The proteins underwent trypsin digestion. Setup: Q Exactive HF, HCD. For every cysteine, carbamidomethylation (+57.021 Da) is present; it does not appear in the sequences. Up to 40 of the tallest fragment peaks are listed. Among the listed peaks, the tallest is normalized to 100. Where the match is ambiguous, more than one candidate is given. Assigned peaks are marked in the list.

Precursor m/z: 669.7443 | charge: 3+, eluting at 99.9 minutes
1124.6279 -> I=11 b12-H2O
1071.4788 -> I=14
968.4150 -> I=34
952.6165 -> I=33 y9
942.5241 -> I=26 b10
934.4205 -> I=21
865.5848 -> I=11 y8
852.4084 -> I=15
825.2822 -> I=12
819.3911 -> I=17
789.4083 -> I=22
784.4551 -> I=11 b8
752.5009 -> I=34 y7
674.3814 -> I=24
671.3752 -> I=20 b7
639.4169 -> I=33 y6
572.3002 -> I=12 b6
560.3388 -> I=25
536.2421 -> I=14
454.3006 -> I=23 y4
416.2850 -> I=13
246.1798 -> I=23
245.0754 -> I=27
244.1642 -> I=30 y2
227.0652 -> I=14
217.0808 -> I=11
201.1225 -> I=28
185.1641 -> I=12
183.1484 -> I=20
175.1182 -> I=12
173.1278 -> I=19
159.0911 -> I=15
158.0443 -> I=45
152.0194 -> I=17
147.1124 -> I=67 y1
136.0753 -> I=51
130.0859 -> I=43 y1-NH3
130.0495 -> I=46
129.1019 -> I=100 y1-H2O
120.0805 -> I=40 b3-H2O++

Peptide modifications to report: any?
No, nothing to report.

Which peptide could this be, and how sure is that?
- KAGDSIVLSAISILGKPLPK - 0.99

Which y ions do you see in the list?
y1, y2, y4, y6, y7, y8 and y9.

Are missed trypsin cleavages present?
Missed cleavage count: 1; located after K1.

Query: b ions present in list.
b6, b7, b8 and b10.

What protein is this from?
Titin (Ttn, A2ASS6), residues 22180 to 22199.